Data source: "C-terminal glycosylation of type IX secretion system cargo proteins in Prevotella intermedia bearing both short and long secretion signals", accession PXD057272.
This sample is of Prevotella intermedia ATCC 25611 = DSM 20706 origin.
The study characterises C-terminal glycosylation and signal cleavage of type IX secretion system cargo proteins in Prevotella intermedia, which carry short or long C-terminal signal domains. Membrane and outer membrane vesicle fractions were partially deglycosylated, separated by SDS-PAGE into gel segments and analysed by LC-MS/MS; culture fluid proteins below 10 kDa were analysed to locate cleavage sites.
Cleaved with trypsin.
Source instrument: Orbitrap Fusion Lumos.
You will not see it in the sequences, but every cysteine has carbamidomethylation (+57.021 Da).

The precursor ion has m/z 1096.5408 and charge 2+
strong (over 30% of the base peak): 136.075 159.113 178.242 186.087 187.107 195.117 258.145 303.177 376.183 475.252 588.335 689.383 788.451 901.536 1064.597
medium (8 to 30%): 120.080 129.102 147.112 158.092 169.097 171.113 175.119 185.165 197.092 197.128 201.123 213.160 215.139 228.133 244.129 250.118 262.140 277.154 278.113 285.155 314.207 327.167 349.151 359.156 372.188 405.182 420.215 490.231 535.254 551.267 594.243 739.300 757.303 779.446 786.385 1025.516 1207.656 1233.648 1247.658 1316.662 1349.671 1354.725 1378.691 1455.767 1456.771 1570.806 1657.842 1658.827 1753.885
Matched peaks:
- 120.080: imm(F)
- 129.102: y1-H2O
- 136.075: imm(Y)
- 147.112: y1
- 158.092: internal AN-CO
- 159.113: a2
- 169.097: b2-H2O
- 171.113: internal VA
- 185.165: internal LV-CO
- 186.087: internal AN
- 187.107: b2
- 197.128: internal TL-H2O
- 201.123: internal VT
- 213.160: internal LV
- 215.139: internal TL
- 244.129: y2-H2O
- 250.118: internal NY-CO
- 258.145: b3
- 262.140: y2
- 277.154: internal YL
- 278.113: internal NY
- 285.155: internal VAN
- 314.207: internal LVT
- 349.151: internal ANY
- 359.156: y3-NH3
- 372.188: b4
- 376.183: y3
- 420.215: internal E(me)YL
- 475.252: y4
- 535.254: b5
- 588.335: y5
- 689.383: y6
- 788.451: y7
- 901.536: y8
- 1064.597: y9
- 1207.656: y10
- 1354.725: y11
- 1455.767: y12
- 1456.771: y12 13C
- 1570.806: y13
- 1657.842: y14
Proposed peptide: SVANYSDTFE(me)YLVTLVNDK
Estimated confidence: probable
Modifications: methylation on E10
Molecular formula: C99H150N22O34
Precursor error: -0.7 ppm
Share of listed intensity explained: 74%
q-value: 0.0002
Precursor neutral mass: 2191.067 Da
Stretches of unproven order: S1-V2